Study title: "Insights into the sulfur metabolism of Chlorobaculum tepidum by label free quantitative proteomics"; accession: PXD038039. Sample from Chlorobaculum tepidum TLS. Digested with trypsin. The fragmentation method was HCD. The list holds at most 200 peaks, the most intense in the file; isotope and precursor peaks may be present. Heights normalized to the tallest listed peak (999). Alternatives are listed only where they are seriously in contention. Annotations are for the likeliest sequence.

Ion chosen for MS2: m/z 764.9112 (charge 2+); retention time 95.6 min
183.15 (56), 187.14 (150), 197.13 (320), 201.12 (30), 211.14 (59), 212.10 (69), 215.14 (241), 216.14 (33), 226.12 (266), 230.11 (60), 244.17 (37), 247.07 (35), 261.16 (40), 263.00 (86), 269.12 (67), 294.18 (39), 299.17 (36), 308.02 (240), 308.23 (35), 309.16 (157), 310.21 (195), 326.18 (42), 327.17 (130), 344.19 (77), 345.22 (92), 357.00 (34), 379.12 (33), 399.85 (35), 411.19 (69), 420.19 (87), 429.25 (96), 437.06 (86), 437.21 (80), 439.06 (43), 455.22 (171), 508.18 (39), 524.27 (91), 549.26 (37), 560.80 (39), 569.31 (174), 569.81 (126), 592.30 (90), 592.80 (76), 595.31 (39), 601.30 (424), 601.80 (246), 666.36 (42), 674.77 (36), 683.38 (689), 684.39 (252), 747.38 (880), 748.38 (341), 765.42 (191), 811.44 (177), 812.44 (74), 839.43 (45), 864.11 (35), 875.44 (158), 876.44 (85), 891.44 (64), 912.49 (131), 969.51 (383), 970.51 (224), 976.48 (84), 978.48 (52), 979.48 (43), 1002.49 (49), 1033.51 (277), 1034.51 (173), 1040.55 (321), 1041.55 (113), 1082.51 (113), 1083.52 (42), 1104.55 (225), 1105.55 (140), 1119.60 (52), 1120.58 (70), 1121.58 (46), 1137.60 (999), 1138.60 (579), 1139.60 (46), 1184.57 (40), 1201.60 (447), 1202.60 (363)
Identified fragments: y6 (747.38) | y7 +Q (875.44) | y8 +T (976.48) | y9 +G (1033.51) | y10 +A (1104.55) | y11 +P (1201.60) | y11++ (601.30) | b2 +LT (215.14) | y6-CH4SO (683.38) | y7-CH4SO (811.44) | y8-CH4SO (912.49) | y9-CH4SO (969.51) | y10-CH4SO (1040.55) | y11-CH4SO (1137.60) | y11-NH3 (1184.57) | y11-CH4SO++ (569.31) | y11-H2O++ (592.30) | b2-H2O (197.13) | b3-H2O (310.21) | a2 (187.14) | int AGT-H2O (212.10) | int PAG (226.12) | int AGT (230.11) | int TQP-H2O (309.16) | int TQP (327.17) | int PAGTQ (455.22) | b2 iso1 (216.14) | y11-CH4SO++ iso1 (569.81) | y11-H2O++ iso1 (592.80) | y11++ iso1 (601.80) | y6-CH4SO iso1 (684.39) | y6 iso1 (748.38) | y7-CH4SO iso1 (812.44) | y7 iso1 (876.44) | y9-CH4SO iso1 (970.51) | y9 iso1 (1034.51) | y10-CH4SO iso1 (1041.55) | y10 iso1 (1105.55) | y11-CH4SO iso1 (1138.60) | y11-CH4SO iso2 (1139.60) | y11 iso1 (1202.60)
Peptide call: LTIPAGTQPNTM(+15.99)LR [very high]
PTMs: oxidation on M12; Error: -0.0 ppm; Intensity explained: 79%; Cleavages seen: 7 of 13; Organism: Chlorobaculum tepidum; Measured neutral mass: 1527.808 Da